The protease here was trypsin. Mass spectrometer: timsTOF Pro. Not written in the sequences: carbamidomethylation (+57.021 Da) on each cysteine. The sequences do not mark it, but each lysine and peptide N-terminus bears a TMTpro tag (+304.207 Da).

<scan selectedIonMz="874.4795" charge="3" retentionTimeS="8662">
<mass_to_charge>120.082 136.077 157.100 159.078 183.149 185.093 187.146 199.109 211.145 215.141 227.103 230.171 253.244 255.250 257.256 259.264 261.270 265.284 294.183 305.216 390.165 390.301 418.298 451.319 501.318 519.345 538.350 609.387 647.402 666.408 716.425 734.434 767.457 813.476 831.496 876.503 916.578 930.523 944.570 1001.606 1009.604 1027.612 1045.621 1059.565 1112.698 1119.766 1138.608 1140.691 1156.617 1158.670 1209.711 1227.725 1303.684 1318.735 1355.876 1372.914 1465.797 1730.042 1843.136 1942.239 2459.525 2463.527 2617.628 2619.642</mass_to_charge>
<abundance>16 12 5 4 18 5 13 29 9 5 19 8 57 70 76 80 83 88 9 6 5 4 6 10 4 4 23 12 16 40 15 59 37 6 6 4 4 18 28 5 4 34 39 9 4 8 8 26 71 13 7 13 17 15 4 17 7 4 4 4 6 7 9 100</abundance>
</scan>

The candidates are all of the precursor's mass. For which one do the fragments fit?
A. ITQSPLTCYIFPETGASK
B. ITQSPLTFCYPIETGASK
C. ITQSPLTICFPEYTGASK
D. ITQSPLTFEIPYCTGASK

Option C.

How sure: 99%
Fragment matches: 451.319 [y(1)]; 538.350 [y(2)]; 609.387 [y(3)]; 666.408 [y(4)]; 767.457 [y(5)]; 930.523 [y(6)]; 1059.565 [y(7)]; 1156.617 [y(8)]; 1303.684 [y(9)]; 418.298 [b(1)]; 519.345 [b(2)]; 647.402 [b(3)]; 734.434 [b(4)]; 831.496 [b(5)]; 944.570 [b(6)]; 1045.621 [b(7)]; 1318.735 [b(9)]; 1465.797 [b(10)]; 1138.608 [y(8)-H2O]; 716.425 [b(4)-H2O]; 813.476 [b(5)-H2O]; 1027.612 [b(7)-H2O]; 1140.691 [b(8)-H2O]; 390.301 [a(1)]; 916.578 [a(6)]; 390.165 [internal PEY]; 120.082 [immonium F]; 136.077 [immonium Y]; 305.216 [intact tag]
Apparently also in the isolation window: VAIVKPGVPMEIVLNK (3+, m/z 873.88): 1119.766 [b(5)]; 1372.914 [b(8)]; 1730.042 [b(11)]; 1843.136 [b(12)]